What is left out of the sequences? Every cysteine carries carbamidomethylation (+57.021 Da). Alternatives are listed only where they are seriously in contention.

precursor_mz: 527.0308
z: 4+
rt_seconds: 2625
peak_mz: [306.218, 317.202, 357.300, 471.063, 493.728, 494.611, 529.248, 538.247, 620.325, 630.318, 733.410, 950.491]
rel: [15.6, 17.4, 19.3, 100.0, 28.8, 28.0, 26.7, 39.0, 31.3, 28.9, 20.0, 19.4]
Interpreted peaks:
- 620.325: y6
- 733.410: y7 +L
- 538.247: b9^2
- 630.318: b11^2 +LA
- 493.728: b8-H2O^2
- 529.248: b9-H2O^2
Hits:
1) DRHAEFFTALALLGSSIEK (60%)

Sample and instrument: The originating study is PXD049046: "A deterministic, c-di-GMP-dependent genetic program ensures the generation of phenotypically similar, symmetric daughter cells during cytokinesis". The sample was taken from Myxococcus xanthus. Experimental condition: material: cells; treatment: biotin 100 µM and cephalexin 35 µg/ml; time: 4 h; medium: 1% CTT liquid medium; extract: streptavidin enrichment of biotinylated proteins, on-bead tryptic digest. The digest was prepared with trypsin. Setup: Orbitrap Exploris 480, HCD.